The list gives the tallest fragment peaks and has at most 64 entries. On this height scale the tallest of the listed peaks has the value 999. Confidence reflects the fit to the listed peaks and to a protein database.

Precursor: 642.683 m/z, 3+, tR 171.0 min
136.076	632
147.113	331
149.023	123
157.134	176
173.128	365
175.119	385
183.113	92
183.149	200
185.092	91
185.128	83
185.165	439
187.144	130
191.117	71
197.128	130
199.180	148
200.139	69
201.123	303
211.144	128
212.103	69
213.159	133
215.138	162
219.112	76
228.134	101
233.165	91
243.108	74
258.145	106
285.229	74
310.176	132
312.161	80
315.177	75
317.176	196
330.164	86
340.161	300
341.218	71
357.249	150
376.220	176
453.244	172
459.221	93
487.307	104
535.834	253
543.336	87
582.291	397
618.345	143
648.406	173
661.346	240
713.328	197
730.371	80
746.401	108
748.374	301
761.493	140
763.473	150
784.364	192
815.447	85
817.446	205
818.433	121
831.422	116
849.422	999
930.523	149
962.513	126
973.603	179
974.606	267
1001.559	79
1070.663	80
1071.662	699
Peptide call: LVPGGGAIEMALAQELTQK
ID confidence: 0.90
Modified residues: none
Cleavages seen: 8 of 18
Protein: T-complex protein 1 subunit gamma (A0A3Q0KEY1)
Protein positions: 411-429
Precursor neutral mass: 1925.027 Da
Order taken from the database: L1-V2, P3-M10, E15-L16, T17-Q18
Annotated peaks: [(185.165, "a2"), (147.113, "y1"), (817.446, "y7"), (376.220, "y3"), (930.523, "y8"), (618.345, "y5"), (213.159, "b2"), (746.401, "y6"), (258.145, "y2-NH3"), (1001.559, "y9")]

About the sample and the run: The sample is from Schistosoma mansoni. Sample conditions: material: male posterior third (back end); time: adult, 45 days after mouse infection; sex: male. Proteins were digested with trypsin.